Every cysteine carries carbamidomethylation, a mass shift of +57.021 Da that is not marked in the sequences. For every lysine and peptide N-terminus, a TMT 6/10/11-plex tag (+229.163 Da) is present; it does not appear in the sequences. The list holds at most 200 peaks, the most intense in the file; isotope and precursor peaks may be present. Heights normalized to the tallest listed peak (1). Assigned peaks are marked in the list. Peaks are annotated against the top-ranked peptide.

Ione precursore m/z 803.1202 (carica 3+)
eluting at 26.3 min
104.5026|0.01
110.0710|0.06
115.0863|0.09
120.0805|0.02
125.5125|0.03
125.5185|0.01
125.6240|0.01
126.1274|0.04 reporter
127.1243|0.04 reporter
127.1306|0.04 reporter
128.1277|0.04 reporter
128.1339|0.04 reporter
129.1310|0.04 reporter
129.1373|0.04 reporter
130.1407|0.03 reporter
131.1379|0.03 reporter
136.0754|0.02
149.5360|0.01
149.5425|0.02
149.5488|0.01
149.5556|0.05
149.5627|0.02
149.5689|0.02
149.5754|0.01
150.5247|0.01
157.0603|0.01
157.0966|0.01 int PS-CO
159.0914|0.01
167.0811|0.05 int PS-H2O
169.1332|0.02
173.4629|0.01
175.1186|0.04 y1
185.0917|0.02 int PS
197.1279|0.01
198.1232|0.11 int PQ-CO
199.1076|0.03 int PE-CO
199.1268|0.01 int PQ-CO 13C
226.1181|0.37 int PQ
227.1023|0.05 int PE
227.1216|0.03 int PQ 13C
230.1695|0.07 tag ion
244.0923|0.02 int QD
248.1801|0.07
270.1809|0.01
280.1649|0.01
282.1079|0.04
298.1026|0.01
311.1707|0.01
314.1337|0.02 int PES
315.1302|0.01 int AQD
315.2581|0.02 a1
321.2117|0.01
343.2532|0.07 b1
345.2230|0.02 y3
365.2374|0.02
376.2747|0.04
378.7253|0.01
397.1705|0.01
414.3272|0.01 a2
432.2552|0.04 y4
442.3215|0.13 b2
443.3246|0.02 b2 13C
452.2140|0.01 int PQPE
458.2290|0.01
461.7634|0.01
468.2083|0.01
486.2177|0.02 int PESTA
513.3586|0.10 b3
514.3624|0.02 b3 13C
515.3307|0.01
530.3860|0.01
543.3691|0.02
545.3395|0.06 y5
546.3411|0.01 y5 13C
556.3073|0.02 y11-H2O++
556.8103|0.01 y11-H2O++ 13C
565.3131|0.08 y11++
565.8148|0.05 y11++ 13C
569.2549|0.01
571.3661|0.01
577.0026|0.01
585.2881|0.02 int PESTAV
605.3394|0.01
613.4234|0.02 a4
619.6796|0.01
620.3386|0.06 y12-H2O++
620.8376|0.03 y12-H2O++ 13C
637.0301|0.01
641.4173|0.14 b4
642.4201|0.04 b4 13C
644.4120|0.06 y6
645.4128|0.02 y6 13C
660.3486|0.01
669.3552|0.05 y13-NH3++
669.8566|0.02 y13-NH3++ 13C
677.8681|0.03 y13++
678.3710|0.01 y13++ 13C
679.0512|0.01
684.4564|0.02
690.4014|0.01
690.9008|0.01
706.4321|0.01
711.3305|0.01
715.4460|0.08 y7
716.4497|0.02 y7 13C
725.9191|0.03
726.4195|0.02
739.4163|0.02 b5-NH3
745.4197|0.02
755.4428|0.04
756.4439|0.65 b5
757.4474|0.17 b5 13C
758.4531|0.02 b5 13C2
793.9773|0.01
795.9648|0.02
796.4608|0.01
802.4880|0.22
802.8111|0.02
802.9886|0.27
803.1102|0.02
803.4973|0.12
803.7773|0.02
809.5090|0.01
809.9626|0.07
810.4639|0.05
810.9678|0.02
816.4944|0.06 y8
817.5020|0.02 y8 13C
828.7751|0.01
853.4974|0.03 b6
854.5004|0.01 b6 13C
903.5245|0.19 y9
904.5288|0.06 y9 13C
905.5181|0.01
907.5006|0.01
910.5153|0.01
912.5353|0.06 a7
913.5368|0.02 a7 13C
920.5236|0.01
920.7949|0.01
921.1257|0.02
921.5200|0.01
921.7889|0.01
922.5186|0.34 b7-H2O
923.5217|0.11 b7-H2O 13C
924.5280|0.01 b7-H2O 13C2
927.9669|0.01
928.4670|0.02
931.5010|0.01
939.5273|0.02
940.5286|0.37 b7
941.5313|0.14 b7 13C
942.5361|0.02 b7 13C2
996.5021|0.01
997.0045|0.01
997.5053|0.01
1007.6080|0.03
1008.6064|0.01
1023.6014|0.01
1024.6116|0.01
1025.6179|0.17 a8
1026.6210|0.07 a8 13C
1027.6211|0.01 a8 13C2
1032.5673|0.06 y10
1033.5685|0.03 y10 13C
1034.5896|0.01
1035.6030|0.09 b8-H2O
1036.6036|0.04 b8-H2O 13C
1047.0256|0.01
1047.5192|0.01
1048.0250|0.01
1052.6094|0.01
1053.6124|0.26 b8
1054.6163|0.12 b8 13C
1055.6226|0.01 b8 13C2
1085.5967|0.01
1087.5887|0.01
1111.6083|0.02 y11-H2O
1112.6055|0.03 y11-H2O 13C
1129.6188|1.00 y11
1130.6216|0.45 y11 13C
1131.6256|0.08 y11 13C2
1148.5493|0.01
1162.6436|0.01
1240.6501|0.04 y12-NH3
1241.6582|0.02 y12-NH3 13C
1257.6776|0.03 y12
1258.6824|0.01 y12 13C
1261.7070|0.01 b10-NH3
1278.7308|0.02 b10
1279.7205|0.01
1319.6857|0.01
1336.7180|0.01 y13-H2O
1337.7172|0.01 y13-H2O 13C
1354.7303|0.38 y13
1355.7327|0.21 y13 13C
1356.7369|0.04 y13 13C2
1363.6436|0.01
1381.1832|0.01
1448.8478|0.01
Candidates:
1. LVAQDPSIPQPESTAVISGIR (confidence 0.99)
PTMs: only the fixed ones
Formula: C103[13C]4H180N27[15N]O34
Precursor mass error: +2.8 ppm
Backbone bonds with an ion: 19 of 20
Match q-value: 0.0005

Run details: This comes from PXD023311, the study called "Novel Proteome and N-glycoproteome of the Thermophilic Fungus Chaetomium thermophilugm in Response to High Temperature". Organism of origin: Thermochaetoides thermophila. Conditions of this sample: strain: CGMCC 3.17990; material: mycelium; medium: CCM medium; time: 3 days growth; temperature: 30, 50 and 55 °C mixed in one TMT set; fraction: 5. The proteins were cleaved with trypsin. Peptides were fragmented with HCD and the spectra were recorded on Q Exactive Plus.